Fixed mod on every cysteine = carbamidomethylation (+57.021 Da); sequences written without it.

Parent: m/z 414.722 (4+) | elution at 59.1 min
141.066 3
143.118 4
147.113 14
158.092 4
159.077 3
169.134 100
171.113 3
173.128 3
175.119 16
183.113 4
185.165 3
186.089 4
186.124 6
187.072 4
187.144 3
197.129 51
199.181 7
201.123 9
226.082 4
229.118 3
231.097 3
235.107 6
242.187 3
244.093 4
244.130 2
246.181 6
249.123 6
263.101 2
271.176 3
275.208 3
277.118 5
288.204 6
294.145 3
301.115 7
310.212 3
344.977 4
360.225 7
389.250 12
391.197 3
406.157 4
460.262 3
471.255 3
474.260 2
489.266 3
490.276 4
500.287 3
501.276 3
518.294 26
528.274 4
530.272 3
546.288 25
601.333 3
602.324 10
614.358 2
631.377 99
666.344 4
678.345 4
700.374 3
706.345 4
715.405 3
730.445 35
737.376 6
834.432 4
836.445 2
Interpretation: IKDTVKDFYGENVK
How sure: 0.90
Molecular formula: C75H118N18O24; Calculated mass: 1654.8566 Da; Intensity explained: 11%; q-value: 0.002; Observed mass: 1654.859 Da; Residues the ladder does not order: I1-K2, D3-F8
Interpreted peaks: {"y1": 147.113, "y2": 246.181, "y3": 360.225, "y4": 489.266, "y5": 546.288, "b2": 242.187, "b8++": 474.260, "y4-H2O": 471.255, "y5-H2O": 528.274}

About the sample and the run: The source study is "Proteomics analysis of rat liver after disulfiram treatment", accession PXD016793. Taxon: Rattus norvegicus. Experimental condition: strain: Sprague-Dawley; material: liver; treatment: disulfiram; dose: 100 mg/kg body weight; medium: standard diet; time: 12 weeks. Protease used: trypsin. Fragmentation: HCD; instrument: Q Exactive.